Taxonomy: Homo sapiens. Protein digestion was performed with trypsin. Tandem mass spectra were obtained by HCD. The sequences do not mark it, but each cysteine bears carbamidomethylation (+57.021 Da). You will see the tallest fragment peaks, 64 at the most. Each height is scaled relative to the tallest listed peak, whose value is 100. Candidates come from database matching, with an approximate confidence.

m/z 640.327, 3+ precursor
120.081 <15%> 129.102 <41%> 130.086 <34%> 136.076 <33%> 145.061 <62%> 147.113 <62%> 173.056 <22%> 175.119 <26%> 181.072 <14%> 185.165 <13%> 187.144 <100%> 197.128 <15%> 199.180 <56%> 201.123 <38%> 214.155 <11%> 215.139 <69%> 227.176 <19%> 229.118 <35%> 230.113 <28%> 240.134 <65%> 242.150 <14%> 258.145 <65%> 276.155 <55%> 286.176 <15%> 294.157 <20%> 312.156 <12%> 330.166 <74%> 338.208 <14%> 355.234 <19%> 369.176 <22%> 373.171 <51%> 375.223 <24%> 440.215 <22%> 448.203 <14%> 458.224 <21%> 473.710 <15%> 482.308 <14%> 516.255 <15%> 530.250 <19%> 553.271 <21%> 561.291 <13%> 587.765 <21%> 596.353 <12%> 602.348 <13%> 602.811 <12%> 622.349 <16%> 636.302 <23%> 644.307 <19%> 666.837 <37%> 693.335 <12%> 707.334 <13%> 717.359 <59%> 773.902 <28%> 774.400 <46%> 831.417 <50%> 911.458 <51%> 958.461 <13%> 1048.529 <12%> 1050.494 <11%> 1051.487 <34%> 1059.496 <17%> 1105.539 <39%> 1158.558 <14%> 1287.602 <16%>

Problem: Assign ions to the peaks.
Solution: 147.113 (y1 +K), 276.155 (y2 +E), 375.223 (y3 +V), 602.348 (y5 +NL), 774.400 (y7 +GD), 911.458 (y8 +H), 1105.539 (y10 +GH), 553.271 (y10²⁺), 602.811 (y11²⁺ +V), 666.837 (y13²⁺ +GA), 717.359 (y14²⁺ +T), 773.902 (y15²⁺ +L), 831.417 (y16²⁺ +D), 145.061 (b1 +[Carbamyl]-T), 258.145 (b2 +L), 373.171 (b3 +D), 129.102 (y1-H2O), 130.086 (y1-NH3), 240.134 (b2-H2O), 707.334 (b14-H2O²⁺), 173.056 (internal-GD), 187.144 (internal-LT-CO), 197.128 (internal-LT-H2O), 201.123 (internal-LD-CO), 215.139 (internal-LT), 229.118 (internal-LD), 230.113 (internal-TGA), 294.157 (internal-VGH), 312.156 (internal-DLT-H2O), 330.166 (internal-DLT)

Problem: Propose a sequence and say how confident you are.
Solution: [Carbamyl]-TLDLTGAVGHHGDNLVEK (very strong, 99%)

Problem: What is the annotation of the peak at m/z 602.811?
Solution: m/z 602.811 corresponds to y11²⁺, i.e. the last 11 residues (VGHHGDNLVEK), charge 2+.